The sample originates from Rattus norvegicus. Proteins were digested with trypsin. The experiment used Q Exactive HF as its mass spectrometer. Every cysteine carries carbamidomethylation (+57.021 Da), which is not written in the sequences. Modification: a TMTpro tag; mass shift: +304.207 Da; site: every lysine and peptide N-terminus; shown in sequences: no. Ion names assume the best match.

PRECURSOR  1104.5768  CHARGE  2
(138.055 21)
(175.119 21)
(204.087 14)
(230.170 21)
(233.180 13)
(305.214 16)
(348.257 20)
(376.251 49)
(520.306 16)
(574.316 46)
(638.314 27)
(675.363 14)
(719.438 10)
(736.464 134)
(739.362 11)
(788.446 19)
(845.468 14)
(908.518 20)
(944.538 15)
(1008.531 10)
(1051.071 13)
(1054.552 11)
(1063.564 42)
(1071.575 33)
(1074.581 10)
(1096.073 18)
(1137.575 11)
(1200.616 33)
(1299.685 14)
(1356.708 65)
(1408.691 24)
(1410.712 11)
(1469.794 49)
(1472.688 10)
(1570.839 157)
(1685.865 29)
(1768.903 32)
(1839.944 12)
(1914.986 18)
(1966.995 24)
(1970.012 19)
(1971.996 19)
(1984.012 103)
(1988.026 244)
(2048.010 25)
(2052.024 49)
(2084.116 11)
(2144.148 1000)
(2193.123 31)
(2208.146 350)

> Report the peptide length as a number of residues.
Residue count: 14.

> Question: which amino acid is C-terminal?
Arginine (R).

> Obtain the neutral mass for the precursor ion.
(m/z − 1.00728) × 2 = 2207.139 Da.

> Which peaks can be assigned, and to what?
- precursor+, 2208.146
- y(11)+, 1570.839
- y(3)+, 736.464
- y(9)+, 1356.708
- b(1)+, 376.251
- y(10)+, 1469.794
- b(3)-CH4SO+, 574.316
- y(7)+, 1200.616
- y(6)+, 1071.575
- y(13)-CH4SO+, 1768.903
- y(12)+, 1685.865
- b(3)+, 638.314
- b(11)-CH4SO+, 1408.691
- y(1)+, 175.119
- a(1)+, 348.257
- y(5)+, 908.518
- b(5)-CH4SO+, 788.446
- precursor-NH3++, 1096.073
- cleaved tag, 305.214
- b(7)-CH4SO+, 944.538
- b(6)-CH4SO+, 845.468
- b(4)-CH4SO+, 675.363
- y(8)+, 1299.685
- b(4)+, 739.362
- b(8)+, 1137.575
- y(6)-NH3+, 1054.552
- y(3)-NH3+, 719.438
- b(7)+, 1008.531
- b(11)+, 1472.688

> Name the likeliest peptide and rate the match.
AM(ox)DTLGVEYGDKER [0.99]

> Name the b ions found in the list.
b1, b3, b4, b7, b8 and b11.

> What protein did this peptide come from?
Guanine nucleotide-binding protein G(o) subunit alpha (Gnao1, P59215), residues 87 to 100.

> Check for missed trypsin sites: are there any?
Cleavage did not occur after K12; the total is 1.

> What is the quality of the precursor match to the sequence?
Taking 1104.5767 as the calculated m/z, the error equals +0.1 ppm.